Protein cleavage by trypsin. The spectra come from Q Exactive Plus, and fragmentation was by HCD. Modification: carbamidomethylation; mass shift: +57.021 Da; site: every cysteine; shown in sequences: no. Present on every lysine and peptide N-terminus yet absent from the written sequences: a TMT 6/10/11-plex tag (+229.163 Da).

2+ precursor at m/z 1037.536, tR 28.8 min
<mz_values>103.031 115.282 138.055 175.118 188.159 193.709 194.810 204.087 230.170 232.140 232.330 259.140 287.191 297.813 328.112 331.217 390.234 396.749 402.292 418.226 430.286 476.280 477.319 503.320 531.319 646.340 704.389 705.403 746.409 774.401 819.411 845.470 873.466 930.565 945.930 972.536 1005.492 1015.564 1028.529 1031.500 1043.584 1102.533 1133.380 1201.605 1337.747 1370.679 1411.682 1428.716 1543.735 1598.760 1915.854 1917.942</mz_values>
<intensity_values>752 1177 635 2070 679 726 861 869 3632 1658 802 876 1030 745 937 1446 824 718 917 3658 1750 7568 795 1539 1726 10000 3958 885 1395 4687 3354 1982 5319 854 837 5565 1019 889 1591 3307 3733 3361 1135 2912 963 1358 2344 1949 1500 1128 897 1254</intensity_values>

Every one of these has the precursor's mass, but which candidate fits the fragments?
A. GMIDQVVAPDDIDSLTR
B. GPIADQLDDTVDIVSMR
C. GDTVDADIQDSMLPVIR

Choice A (GMIDQVVAPDDIDSLTR). For the b and y ions, the match counts are 18 for A, 2 for B and 2 for C.

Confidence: very high
Peaks accounted for:
y1	175.12
y4	476.28
y6	704.39
y7	819.41
y9	1031.50
y10	1102.53
y11	1201.61
y13	1428.72
y14	1543.74
b1	287.19
b2	418.23
b3	531.32
b4	646.34
b5	774.40
b6	873.47
b7	972.54
b8	1043.58
b11	1370.68
y2-NH3	259.14
y13-NH3	1411.68
a2	390.23
a3	503.32
a5	746.41
a6	845.47
precursor-H2O^2	1028.53
internal PDD	328.11
intact tag	230.17